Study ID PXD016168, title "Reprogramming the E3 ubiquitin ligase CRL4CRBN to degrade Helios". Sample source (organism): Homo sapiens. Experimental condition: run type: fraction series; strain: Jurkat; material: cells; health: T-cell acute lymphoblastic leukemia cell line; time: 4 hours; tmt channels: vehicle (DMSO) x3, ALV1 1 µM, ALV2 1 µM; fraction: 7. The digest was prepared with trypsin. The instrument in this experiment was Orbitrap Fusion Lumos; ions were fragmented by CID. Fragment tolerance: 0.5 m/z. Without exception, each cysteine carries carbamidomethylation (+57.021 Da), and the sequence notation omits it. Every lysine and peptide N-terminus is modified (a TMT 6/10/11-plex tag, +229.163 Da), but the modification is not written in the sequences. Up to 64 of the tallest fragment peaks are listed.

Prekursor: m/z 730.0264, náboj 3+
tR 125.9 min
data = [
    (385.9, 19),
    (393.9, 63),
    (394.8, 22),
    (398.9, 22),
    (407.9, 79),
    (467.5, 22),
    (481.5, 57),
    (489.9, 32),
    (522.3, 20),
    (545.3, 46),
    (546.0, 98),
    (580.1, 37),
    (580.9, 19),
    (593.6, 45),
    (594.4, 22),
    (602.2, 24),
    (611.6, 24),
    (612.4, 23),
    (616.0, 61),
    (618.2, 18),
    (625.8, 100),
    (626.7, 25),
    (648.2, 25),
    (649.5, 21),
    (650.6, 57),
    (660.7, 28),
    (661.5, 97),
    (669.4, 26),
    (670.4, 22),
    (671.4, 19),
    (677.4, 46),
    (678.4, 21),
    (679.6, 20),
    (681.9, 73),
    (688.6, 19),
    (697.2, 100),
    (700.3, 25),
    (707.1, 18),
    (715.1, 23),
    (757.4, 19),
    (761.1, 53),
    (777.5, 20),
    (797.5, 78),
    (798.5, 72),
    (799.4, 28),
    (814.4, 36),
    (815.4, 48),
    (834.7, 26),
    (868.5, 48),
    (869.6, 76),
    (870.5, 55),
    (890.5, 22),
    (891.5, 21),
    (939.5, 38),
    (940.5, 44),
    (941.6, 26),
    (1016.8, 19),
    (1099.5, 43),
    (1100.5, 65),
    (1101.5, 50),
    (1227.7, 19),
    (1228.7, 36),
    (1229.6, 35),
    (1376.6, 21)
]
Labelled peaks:
mz,ion
625.8,b8(2+)
407.9,b5(2+)
797.5,y7
869.6,b14(2+)
481.5,b6(2+)
868.5,y8
545.3,b7(2+)
677.4,b4
1099.5,y10
939.5,y9
814.4,b5
669.4,y5
678.4,b4 iso1
522.3,y4
1227.7,y11
Peptide matches:
1. VSCTHFQCAAGAFAYLR [almost certain]
Modifications: only the fixed ones; Formula: C94[13C]4H147N26[15N]O26S2; Intensity explained: 29%; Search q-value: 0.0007; Source protein: Tyrosine-protein phosphatase non-receptor type 23 (PTPN23, Q9H3S7); Residues: 142-158; Taxon: Homo sapiens; Observed mass: 2187.057 Da